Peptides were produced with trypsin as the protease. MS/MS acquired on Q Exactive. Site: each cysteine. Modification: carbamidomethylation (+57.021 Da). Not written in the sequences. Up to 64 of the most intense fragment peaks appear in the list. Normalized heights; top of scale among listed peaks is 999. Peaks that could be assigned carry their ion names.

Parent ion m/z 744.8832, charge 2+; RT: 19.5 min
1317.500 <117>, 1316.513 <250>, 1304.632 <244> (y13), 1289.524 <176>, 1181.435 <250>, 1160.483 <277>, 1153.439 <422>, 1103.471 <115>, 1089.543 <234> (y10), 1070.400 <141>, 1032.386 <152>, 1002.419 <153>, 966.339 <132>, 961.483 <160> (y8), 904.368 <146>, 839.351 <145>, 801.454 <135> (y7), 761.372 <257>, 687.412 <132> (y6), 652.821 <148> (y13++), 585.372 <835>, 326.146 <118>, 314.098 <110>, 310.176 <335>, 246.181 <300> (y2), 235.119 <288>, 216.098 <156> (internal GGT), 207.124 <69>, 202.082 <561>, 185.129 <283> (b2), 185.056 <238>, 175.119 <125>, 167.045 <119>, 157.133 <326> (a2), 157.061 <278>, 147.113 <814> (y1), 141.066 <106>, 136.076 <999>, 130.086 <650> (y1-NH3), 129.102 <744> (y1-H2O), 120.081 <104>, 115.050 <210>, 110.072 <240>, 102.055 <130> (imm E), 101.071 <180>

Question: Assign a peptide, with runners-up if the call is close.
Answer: LAGGTGACNGRVEVK
Certainty: very strong, 99%

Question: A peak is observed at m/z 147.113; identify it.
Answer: m/z 147.113 is labelled y1, which refers to the last residue (K), charge 1+.

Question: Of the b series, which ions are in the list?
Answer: b2.